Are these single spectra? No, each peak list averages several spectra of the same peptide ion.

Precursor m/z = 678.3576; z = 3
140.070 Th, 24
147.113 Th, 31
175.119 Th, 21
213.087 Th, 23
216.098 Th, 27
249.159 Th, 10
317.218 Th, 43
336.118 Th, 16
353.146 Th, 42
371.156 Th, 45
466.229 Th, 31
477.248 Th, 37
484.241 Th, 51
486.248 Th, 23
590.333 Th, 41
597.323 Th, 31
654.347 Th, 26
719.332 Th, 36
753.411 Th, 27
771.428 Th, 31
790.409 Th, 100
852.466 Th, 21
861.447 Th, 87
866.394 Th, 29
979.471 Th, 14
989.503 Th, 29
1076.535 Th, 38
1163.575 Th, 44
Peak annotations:
- y7, 790.409
- y8, 861.447
- b5-H2O, 484.241
- b4-H2O, 371.156
- y11, 1163.575
- y3, 317.218
- y5, 590.333
- y10, 1076.535
- y4, 477.248
- y1, 147.113
- b8, 771.428
- b6-H2O, 597.323
- y9, 989.503
- internal-SQ, 216.098
- b8-H2O, 753.411
- b7-H2O, 654.347
- y9-H2O++, 486.248
- b2-H2O, 213.087
- b9-H2O, 852.466
Peptide: ETGTLLGVVSSQAAELC(cam)GLK [confident]
Elemental formula: C86H149N23O31S
Calculated monoisotopic mass: 2032.0511 Da
Intensity explained: 77%
Backbone bonds with an ion: 10 of 19
Protein's organism: Escherichia coli

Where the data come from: Sampled organism(s): Escherichia coli. The experiment used HCD for fragmentation.